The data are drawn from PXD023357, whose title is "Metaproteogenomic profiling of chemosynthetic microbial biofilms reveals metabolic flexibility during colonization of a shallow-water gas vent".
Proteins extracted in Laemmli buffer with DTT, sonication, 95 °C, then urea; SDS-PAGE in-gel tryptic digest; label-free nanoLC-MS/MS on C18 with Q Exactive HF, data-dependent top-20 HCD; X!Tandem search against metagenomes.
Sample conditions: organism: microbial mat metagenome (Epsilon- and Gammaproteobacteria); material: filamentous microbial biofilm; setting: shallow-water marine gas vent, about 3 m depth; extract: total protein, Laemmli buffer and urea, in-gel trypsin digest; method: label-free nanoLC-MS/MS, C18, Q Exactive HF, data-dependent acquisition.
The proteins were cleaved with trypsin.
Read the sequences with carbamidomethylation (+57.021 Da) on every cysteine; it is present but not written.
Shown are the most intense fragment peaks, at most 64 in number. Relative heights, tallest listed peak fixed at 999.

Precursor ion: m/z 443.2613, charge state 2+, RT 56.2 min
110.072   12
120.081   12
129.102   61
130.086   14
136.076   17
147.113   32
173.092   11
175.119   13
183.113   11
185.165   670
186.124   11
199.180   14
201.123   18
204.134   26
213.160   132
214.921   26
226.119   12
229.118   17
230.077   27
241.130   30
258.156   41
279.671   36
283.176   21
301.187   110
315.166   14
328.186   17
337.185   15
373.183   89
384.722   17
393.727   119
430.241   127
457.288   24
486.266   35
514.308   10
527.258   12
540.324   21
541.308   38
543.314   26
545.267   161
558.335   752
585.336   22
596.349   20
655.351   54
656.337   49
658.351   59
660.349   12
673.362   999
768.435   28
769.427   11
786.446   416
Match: VLDTRPGK
Estimated probability: 99%
Other possibilities: n/a
PTMs: none | Chemical formula: C38H68N12O12 | Explained intensity: 86% | Bonds covered: 7 of 7 | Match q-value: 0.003 | Precursor neutral mass: 884.508 Da | Termini: one end was not made by the enzyme | Residues whose order the peaks leave open: none
Fragment assignments: y1 +K 147.113 | y2 +G 204.134 | y3 +P 301.187 | y4 +R 457.288 | y5 +T 558.335 | y5^2+ 279.671 | y6 +D 673.362 | y6^2+ 337.185 | y7 +L 786.446 | y7^2+ 393.727 | b2 +VL 213.160 | b3 +D 328.186 | b5 +TR 585.336 | y1-18 129.102 | y1-17 130.086 | y2-18 186.124 | y3-18 283.176 | y5-18 540.324 | y5-17 541.308 | y6-18 655.351 | y6-17 656.337 | y7-18 768.435 | y7-18^2+ 384.722 | a2 185.165 | int(LD-28) 201.123 | int(LD) 229.118 | int(TR) 258.156 | int(DTR) 373.183 | int(LDTR) 486.266